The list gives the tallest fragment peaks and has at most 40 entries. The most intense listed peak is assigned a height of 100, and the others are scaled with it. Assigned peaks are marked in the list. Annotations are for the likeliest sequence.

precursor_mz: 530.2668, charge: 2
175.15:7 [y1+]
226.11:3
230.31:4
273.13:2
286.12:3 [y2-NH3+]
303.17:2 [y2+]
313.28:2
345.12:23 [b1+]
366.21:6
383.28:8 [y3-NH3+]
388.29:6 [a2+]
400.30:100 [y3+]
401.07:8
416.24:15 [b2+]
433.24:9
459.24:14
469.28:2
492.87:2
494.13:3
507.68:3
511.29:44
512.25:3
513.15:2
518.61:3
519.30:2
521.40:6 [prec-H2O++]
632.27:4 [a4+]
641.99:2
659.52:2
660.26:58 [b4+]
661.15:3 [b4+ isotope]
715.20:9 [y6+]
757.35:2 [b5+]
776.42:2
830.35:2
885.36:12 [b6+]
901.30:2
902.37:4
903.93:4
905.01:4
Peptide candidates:
  [TMT6plex]-DADEPQR | 0.95
Chemical formula: C40[13C]4H71N12[15N]O17; Calculated monoisotopic mass: 1058.5195 Da; Error: -0.5 ppm; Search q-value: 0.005; From protein: Galactokinase (Galk1, Q9R0N0); Order taken from the database: D3-E4

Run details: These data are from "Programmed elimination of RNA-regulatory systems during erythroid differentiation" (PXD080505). The study's record names Homo sapiens and Mus musculus. Experimental condition: material: sorted blood reticulocytes; method: TMT multiplexed, SPS-MS3 with FAIMS; fraction: BPRP fraction 03. Peptides were generated by digestion with trypsin. Fragmentation mode: CID. Fragment masses are of low resolution, good to about 0.5 m/z.